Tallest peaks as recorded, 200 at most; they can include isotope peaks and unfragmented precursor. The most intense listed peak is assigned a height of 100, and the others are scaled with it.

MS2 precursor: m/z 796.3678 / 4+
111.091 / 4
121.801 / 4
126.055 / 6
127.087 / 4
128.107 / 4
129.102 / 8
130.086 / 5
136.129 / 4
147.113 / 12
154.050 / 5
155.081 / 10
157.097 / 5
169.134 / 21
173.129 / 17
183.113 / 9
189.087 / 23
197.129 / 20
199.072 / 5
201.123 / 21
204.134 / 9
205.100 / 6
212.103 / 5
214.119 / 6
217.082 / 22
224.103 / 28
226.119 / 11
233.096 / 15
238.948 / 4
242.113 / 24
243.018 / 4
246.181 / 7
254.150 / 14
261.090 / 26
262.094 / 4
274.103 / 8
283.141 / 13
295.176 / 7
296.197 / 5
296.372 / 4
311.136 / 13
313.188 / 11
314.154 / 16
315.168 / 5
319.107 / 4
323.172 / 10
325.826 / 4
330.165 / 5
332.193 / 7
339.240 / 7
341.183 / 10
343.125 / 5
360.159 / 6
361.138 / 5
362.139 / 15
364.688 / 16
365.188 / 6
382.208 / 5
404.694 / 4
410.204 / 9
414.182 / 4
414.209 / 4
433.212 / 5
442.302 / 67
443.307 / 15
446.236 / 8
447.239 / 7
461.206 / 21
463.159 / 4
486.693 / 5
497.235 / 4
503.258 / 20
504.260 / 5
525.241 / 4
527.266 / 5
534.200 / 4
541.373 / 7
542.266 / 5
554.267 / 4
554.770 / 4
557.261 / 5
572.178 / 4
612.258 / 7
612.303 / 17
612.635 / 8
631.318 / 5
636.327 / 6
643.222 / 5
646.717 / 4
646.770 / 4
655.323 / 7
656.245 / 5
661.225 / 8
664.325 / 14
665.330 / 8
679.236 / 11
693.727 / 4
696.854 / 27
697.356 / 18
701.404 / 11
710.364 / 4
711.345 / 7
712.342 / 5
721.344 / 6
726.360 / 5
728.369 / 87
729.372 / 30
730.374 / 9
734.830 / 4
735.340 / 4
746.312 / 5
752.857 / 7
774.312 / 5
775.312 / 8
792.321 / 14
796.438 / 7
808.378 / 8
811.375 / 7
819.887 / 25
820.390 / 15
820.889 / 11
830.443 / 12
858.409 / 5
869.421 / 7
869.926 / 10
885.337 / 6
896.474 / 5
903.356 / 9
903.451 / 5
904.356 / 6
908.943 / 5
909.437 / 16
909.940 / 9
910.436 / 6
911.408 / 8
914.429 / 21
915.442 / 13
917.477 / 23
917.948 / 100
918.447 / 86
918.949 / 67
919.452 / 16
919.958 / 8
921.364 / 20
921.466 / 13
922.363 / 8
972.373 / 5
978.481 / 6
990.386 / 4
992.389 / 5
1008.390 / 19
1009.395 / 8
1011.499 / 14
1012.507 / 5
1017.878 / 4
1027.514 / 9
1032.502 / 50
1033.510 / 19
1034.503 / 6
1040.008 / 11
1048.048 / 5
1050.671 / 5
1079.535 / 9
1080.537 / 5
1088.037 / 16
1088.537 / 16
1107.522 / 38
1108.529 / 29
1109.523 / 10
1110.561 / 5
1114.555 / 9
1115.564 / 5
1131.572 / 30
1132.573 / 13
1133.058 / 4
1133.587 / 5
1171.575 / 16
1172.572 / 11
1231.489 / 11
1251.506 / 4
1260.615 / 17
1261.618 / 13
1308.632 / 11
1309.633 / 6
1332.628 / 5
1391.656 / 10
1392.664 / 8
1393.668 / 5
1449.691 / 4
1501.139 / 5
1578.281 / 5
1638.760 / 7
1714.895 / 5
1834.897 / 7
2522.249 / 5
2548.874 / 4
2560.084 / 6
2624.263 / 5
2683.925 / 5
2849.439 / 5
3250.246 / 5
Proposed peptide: SEGSSC[Carbamidomethyl]ALESPGSVPVGIC[Carbamidomethyl]HGSLGEPQGNQGK
Assignment confidence: high
Modified residues: carbamidomethylation on C6 and carbamidomethylation on C19; Molecular formula: C129H208N40O50S2; Calculated monoisotopic mass: 3181.4404 Da; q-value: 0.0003; Observed mass: 3181.442 Da; Residues whose order the peaks leave open: S1-E2, S5-A7, P11-V14, G17-I18, G24-E25
Identified fragments: y18++ = 917.948, y7 = 728.369, y18++ iso1 = 918.447, y18++ iso2 = 918.949, y7 iso1 = 729.372, int. SPG-H2O = 224.103, y16++ = 819.887, int. SPG = 242.113, a2 = 189.087, b2 = 217.082, y9 = 914.429, int. VP-CO = 169.134, y5 = 503.258, int. VP = 197.129, b9 = 921.364, b10 = 1008.390, y18+++ = 612.303, y22++ iso1 = 1088.537, y12 = 1171.575, y18++ iso3 = 919.452, y18-NH3++ = 909.437, y7++ = 364.688, y22++ = 1088.037, y16++ iso1 = 820.390, b8 = 792.321, int. PVG = 254.150, int. PVGIC[Carbamidomethyl]H = 664.325, int. PQG = 283.141, y1 = 147.113, y13 = 1308.632, b13-H2O = 1231.489, y16++ iso2 = 820.889, y12 iso1 = 1172.572, b7 = 679.236, int. PQ = 226.119, int. PGSV = 341.183, int. PG = 155.081, y17++ iso1 = 869.926, y11 = 1114.555, y2 = 204.134, y10 = 1027.514, y7 iso2 = 730.374, b9-H2O = 903.356, y18-NH3++ iso1 = 909.940, y18+++ iso1 = 612.635, y1-H2O = 129.102, b3 = 274.103, b9 iso1 = 922.363, b7-H2O = 661.225, b10 iso1 = 1009.395, int. PVGIC[Carbamidomethyl]H iso1 = 665.330, y4 = 446.236, y16 = 1638.760, y3 = 332.193, y7-NH3 = 711.345, y18 = 1834.897, y16-NH3++ = 811.375, y17++ = 869.421, b9-H2O iso1 = 904.356, y18-NH3++ iso2 = 910.436, y7++ iso1 = 365.188, y13 iso1 = 1309.633, y3-NH3 = 315.168, int. VPV = 296.197, b2-H2O = 199.072, y18-H2O++ = 908.943, b8-H2O = 774.312, y6 = 631.318, y11 iso1 = 1115.564, int. PVGIC[Carbamidomethyl] = 527.266, b4-H2O = 343.125, y1-NH3 = 130.086, int. VG = 157.097, b4 = 361.138, int. LES = 330.165, y7-NH3 iso1 = 712.342, y5 iso1 = 504.260, y14++ = 734.830, int. SC[Carbamidomethyl]A = 319.107, b10-H2O = 990.386, int. PQGNQ = 525.241, int. PG-CO = 127.087
Apparently also in the isolation window: VTM[Oxidation]EVDAEC[Carbamidomethyl]VPVVK, 2+, precursor 796.39. Ions: b2 = 201.123, y2 = 246.181, y4 = 442.302, y5 = 541.373, y6 = 701.404, y7 = 830.443, y12 = 1391.656

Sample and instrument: Peptides were produced with trypsin as the protease. Mass spectrometer used: Q Exactive.